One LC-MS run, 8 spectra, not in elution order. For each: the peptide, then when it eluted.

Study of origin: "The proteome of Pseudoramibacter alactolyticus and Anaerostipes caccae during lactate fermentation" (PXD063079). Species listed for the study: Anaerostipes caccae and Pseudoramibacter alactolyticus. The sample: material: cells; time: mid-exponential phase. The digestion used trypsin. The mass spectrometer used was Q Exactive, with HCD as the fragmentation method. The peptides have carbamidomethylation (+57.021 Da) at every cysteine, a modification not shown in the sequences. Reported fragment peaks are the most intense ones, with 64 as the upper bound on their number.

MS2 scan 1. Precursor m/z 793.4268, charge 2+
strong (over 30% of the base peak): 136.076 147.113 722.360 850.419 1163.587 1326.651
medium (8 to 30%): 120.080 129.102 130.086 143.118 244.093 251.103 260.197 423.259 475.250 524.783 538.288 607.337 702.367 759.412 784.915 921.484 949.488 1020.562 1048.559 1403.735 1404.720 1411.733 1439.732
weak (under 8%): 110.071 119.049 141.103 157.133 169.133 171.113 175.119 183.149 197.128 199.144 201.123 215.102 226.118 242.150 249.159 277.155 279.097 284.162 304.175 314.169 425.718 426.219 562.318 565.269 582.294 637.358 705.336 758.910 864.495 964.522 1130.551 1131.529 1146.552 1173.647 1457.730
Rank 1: RFGFVDQVVDYLK (confidence 0.99)
Interpreted peaks:
- y(1), 147.113
- y(2), 260.197
- y(3), 423.259
- y(4), 538.288
- y(5), 637.358
- y(7), 864.495
- b(2), 304.175
- b(5), 607.337
- b(6), 722.360
- b(7), 850.419
- b(7)^2+, 425.718
- b(8), 949.488
- b(8)^2+, 475.250
- b(9), 1048.559
- b(9)^2+, 524.783
- b(10), 1163.587
- b(10)^2+, 582.294
- b(11), 1326.651
- b(12), 1439.732
- y(1)-H2O, 129.102
- y(1)-NH3, 130.086
- y(12)-H2O, 1411.733
- b(6)-NH3, 705.336
- b(10)-NH3, 1146.552
- a(9), 1020.562
- parent-NH3^2+, 784.915
- internal VV, 199.144
- internal VD, 215.102
- internal DQ, 244.093
- internal YL-CO, 249.159
- internal DY-CO, 251.103
- internal YL, 277.155
- internal DY, 279.097
- internal VVD, 314.169
- Imm-F, 120.080
- Imm-Y, 136.076
Elution time: 53.8 minutes

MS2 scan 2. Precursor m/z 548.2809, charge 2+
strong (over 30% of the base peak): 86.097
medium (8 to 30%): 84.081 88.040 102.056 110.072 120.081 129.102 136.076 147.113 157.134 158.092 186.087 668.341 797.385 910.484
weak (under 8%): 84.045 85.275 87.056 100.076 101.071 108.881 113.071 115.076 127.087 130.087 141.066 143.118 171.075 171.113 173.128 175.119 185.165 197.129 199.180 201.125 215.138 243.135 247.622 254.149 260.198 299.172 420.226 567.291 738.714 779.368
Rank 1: NAIETFCLK (confidence 0.99)
Interpreted peaks:
- y(1), 147.113
- y(2), 260.198
- y(3), 420.226
- y(4), 567.291
- y(5), 668.341
- y(6), 797.385
- y(7), 910.484
- b(2), 186.087
- b(3), 299.172
- y(1)-H2O, 129.102
- y(1)-NH3, 130.087
- y(6)-H2O, 779.368
- a(1), 87.056
- a(2), 158.092
- internal IE-CO, 215.138
- internal IE, 243.135
- Imm-E-H2O, 84.045
- Imm-K-NH3, 84.081
- Imm-L/I, 86.097
- Imm-E, 102.056
- Imm-F, 120.081
Elution time: 31.4 minutes

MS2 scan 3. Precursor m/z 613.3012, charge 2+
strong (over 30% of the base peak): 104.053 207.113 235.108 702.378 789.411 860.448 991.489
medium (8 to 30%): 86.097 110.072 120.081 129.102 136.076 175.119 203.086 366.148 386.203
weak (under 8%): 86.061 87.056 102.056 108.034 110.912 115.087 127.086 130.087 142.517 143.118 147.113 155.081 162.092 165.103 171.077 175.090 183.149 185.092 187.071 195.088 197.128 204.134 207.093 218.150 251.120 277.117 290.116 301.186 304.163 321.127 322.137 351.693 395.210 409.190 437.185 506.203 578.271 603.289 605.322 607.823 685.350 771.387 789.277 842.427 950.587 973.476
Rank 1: SFMASPSTIER (confidence 0.99)
Interpreted peaks:
- y(1), 175.119
- y(2), 304.163
- y(5), 605.322
- y(6), 702.378
- y(6)^2+, 351.693
- y(7), 789.411
- y(7)^2+, 395.210
- y(8), 860.448
- y(9), 991.489
- b(2), 235.108
- b(3), 366.148
- b(4), 437.185
- y(6)-NH3, 685.350
- y(7)-H2O^2+, 386.203
- y(9)-H2O, 973.476
- b(5)-H2O, 506.203
- a(2), 207.113
- a(4), 409.190
- internal MA-CO, 175.090
- internal SP, 185.092
- internal MA, 203.086
- internal MAS, 290.116
- Imm-L/I, 86.097
- Imm-E, 102.056
- Imm-M, 104.053
- Imm-F, 120.081
Elution time: 25.1 minutes

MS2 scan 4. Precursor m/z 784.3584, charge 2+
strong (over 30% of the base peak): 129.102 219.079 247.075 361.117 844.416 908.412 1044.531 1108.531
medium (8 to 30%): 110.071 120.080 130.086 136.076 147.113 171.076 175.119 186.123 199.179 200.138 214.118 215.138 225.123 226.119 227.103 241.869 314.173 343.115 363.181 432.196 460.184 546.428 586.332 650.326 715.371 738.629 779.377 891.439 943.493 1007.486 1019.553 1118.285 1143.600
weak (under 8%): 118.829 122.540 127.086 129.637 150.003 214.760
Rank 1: DMNVTVEEINM(ox)TR (confidence 0.99)
Interpreted peaks:
- y(1), 175.119
- y(5), 650.326
- y(6), 779.377
- y(7), 908.412
- y(8), 1007.486
- y(9), 1108.531
- b(2), 247.075
- b(3), 361.117
- b(4), 460.184
- y(5)-CH4SO, 586.332
- y(6)-CH4SO, 715.371
- y(7)-CH4SO, 844.416
- y(9)-CH4SO, 1044.531
- y(10)-CH4SO, 1143.600
- a(2), 219.079
- internal NV-CO, 186.123
- internal NV, 214.118
Elution time: 30.4 minutes

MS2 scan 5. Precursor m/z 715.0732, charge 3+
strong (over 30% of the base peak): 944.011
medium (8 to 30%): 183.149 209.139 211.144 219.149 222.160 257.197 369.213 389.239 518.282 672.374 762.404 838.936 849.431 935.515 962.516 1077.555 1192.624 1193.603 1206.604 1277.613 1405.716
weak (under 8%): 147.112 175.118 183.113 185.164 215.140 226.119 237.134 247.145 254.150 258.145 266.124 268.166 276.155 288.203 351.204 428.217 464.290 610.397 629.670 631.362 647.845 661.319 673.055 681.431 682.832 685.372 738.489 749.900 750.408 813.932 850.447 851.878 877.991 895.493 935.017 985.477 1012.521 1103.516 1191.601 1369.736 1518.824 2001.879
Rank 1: KKPIGTIKAEDLSMLELEK (confidence 0.99)
Interpreted peaks:
- y(1), 147.112
- y(2), 276.155
- y(3), 389.239
- y(4), 518.282
- y(5), 631.362
- y(6), 762.404
- y(7), 849.431
- y(8), 962.516
- y(9), 1077.555
- y(10), 1206.604
- y(11), 1277.613
- y(12), 1405.716
- y(13), 1518.824
- y(15)^2+, 838.936
- y(16)^2+, 895.493
- y(17)^2+, 944.011
- y(18)^3+, 672.374
- b(2), 257.197
- b(7), 738.489
- b(16)^2+, 877.991
- y(2)-H2O, 258.145
- y(17)-H2O^2+, 935.017
- y(17)-NH3^2+, 935.515
- internal PI-CO, 183.149
- internal PI, 211.144
- internal TI, 215.140
- internal PIG, 268.166
- internal PIGT, 369.213
Elution time: 34.9 minutes

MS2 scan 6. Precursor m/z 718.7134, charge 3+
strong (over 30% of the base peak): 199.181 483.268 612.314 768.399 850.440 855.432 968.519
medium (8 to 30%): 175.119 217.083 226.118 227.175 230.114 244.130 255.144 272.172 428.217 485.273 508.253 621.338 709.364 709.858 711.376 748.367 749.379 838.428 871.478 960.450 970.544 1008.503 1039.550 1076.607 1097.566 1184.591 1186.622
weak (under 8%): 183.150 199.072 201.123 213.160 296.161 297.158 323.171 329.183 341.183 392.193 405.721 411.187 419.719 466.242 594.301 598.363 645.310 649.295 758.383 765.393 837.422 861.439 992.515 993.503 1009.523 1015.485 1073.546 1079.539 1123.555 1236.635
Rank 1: ILKDAGLCVSELSGVEPNPR (confidence 0.99)
Interpreted peaks:
- y(1), 175.119
- y(2), 272.172
- y(4), 483.268
- y(5), 612.314
- y(6), 711.376
- y(7), 768.399
- y(8), 855.432
- y(8)^2+, 428.217
- y(9), 968.519
- y(10), 1097.566
- y(11), 1184.591
- b(2), 227.175
- b(6), 598.363
- b(8), 871.478
- b(9), 970.544
- b(11), 1186.622
- y(2)-NH3, 255.144
- y(4)-NH3, 466.242
- y(5)-H2O, 594.301
- y(8)-H2O, 837.422
- y(10)-H2O, 1079.539
- b(10)-H2O, 1039.550
- a(2), 199.181
- internal SE-H2O, 199.072
- internal LS, 201.123
- internal SE, 217.083
- internal KD, 244.130
Elution time: 38.7 minutes

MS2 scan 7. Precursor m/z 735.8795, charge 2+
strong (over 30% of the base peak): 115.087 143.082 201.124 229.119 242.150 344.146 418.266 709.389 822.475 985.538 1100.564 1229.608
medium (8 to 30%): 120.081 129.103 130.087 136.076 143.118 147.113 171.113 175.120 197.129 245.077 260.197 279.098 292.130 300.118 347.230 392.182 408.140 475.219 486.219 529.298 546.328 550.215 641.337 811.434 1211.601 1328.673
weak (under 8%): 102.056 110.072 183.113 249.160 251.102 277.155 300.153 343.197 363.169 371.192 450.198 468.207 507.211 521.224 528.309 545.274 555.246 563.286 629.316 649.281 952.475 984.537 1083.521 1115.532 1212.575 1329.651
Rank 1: AAVEDYIYQASLK (confidence 0.99)
Interpreted peaks:
- y(1), 147.113
- y(2), 260.197
- y(3), 347.230
- y(4), 418.266
- y(5), 546.328
- y(6), 709.389
- y(7), 822.475
- y(8), 985.538
- y(9), 1100.564
- y(10), 1229.608
- y(11), 1328.673
- b(2), 143.082
- b(3), 242.150
- b(4), 371.192
- b(5), 486.219
- b(6), 649.281
- y(1)-H2O, 129.103
- y(1)-NH3, 130.087
- y(5)-NH3, 529.298
- y(10)-H2O, 1211.601
- y(10)-NH3, 1212.575
- b(5)-H2O, 468.207
- a(2), 115.087
- a(4), 343.197
- internal AV-CO, 143.118
- internal AV, 171.113
- internal SL-H2O, 183.113
- internal SL, 201.124
- internal VE, 229.119
- internal ED, 245.077
- internal YI-CO, 249.160
- internal DY-CO, 251.102
- internal YI, 277.155
- internal DY, 279.098
- internal YQ, 292.130
- internal VED, 344.146
- internal YQA, 363.169
- internal DYI, 392.182
- internal EDY, 408.140
- internal YQAS, 450.198
- internal VEDY, 507.211
- internal EDYI, 521.224
- internal DYIY, 555.246
- Imm-E, 102.056
- Imm-Y, 136.076
Elution time: 39.3 minutes

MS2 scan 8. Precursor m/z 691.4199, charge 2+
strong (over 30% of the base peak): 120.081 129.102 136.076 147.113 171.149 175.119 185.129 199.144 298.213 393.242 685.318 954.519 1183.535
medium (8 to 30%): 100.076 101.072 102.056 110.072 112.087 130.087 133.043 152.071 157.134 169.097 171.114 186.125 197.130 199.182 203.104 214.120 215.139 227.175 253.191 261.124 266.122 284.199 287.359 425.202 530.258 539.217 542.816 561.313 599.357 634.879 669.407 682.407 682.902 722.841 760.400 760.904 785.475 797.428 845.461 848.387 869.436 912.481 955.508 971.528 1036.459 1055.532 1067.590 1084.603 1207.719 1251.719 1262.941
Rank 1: IAIIGENLNIRR (confidence 0.99)
Interpreted peaks:
- y(1), 175.119
- y(6), 785.475
- y(6)^2+, 393.242
- y(9)^2+, 542.816
- y(10)^2+, 599.357
- y(11)^2+, 634.879
- b(2), 185.129
- b(3), 298.213
- b(11), 1207.719
- y(8)-NH3, 954.519
- y(9)-NH3, 1067.590
- y(11)-NH3, 1251.719
- a(2), 157.134
- parent-H2O^2+, 682.407
- parent-NH3^2+, 682.902
- internal IIG, 284.199
- Imm-E, 102.056
- Imm-R-NH3, 112.087
Elution time: 34.0 minutes